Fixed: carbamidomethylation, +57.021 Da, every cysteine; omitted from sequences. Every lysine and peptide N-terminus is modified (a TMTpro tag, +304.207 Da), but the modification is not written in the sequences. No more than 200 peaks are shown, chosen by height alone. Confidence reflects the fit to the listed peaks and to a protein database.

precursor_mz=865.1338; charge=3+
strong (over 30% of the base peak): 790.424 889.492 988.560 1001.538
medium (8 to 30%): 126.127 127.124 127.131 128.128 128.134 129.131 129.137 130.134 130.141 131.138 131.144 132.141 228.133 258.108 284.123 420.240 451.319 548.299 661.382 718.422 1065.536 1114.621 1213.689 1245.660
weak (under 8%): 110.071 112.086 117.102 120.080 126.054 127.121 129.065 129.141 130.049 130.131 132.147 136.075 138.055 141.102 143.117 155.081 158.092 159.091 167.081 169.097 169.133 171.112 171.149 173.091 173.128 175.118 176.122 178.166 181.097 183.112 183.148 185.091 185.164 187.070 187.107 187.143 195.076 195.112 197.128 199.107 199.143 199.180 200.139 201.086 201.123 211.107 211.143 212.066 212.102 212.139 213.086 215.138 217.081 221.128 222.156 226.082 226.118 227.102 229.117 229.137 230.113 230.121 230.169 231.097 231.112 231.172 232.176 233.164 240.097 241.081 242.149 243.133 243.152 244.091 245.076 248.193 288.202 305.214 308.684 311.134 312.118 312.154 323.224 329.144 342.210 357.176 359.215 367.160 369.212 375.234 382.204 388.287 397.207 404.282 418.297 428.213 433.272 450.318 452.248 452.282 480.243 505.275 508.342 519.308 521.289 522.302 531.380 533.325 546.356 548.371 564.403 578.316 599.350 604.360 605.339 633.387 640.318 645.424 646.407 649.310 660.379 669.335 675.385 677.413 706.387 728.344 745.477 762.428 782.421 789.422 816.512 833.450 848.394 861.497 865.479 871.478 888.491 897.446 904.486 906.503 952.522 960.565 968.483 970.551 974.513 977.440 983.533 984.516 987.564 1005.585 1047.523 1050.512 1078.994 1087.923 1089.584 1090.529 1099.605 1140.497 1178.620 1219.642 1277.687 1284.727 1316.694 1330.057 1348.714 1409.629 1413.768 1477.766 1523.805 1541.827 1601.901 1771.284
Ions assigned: 175.118 y1 +R | 288.202 y2 +L | 375.234 y3 +S | 522.302 y4 +F | 669.335 y5 +M[Oxidation] | 782.421 y6 +I | 897.446 y7 +D | 968.483 y8 +A | 1065.536 y9 +P | 1178.620 y10 +L | 1277.687 y11 +V | 1348.714 y12 +A | 1477.766 y13 +E | 420.240 b1 +D | 548.299 b2 +Q | 661.382 b3 +L | 790.424 b4 +E | 889.492 b5 +V | 988.560 b6 +V | 1245.660 b8 +QE | 1316.694 b9 +A | 158.092 y1-NH3 | 505.275 y4-NH3 | 605.339 y5-CH4SO | 718.422 y6-CH4SO | 833.450 y7-CH4SO | 904.486 y8-CH4SO | 1001.538 y9-CH4SO | 1047.523 y9-H2O | 1114.621 y10-CH4SO | 1213.689 y11-CH4SO | 1284.727 y12-CH4SO | 1413.768 y13-CH4SO | 1541.827 y14-CH4SO | 871.478 b5-H2O | 970.551 b6-H2O | 633.387 a3 | 762.428 a4 | 861.497 a5 | 960.565 a6 | 141.102 PA-CO internal | 143.117 AV-CO internal | 169.097 PA internal | 171.112 AV internal | 171.149 VV-CO internal | 173.091 EA-CO internal | 173.128 SL-CO internal | 183.112 SL-H2O internal | 183.148 LP-CO internal | 187.070 AD internal | 199.143 VV internal | 200.139 VQ-CO internal | 201.086 EA internal | 201.123 SL internal | 211.107 EV-H2O internal | 211.143 LP internal | 215.138 LE-CO internal | 228.133 VQ internal | 229.117 EV internal | 230.113 QE-CO internal | 240.097 QE-H2O internal | 242.149 QL internal | 243.133 LE internal | 258.108 QE internal | 284.123 PAD internal | 311.134 QEA-H2O internal | 329.144 QEA internal | 357.176 VQE internal | 397.207 LPAD internal | 428.213 VQEA internal | 112.086 imm(R-NH3) | 120.080 imm(F) | 305.214 whole tag | 126.127 reporter | 127.121 reporter | 127.124 reporter | 127.131 reporter | 128.128 reporter | 128.134 reporter | 129.131 reporter | 129.137 reporter | 129.141 reporter | 130.131 reporter | 130.134 reporter | 130.141 reporter | 131.138 reporter | 131.144 reporter | 132.141 reporter | 132.147 reporter | 176.122 y1 isotope | 229.137 VQ internal isotope
Putative peptide: DQLEVVQEAVLPADIM[Oxidation]FSLR, probability 99%
Modified residues: oxidation on M16
Calculated monoisotopic mass: 2592.3794 Da
Observed mass: 2592.380 Da
Order taken from the database: none

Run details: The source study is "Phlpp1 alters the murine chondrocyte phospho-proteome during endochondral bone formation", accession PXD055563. The sample was obtained from Mus musculus. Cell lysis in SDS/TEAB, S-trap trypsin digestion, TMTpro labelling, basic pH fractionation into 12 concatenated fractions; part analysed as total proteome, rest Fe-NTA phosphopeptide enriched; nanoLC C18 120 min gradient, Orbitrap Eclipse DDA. The sample: material: chondrocytes; extract: total protein (unenriched); fraction: 11. The peptides result from digestion with trypsin.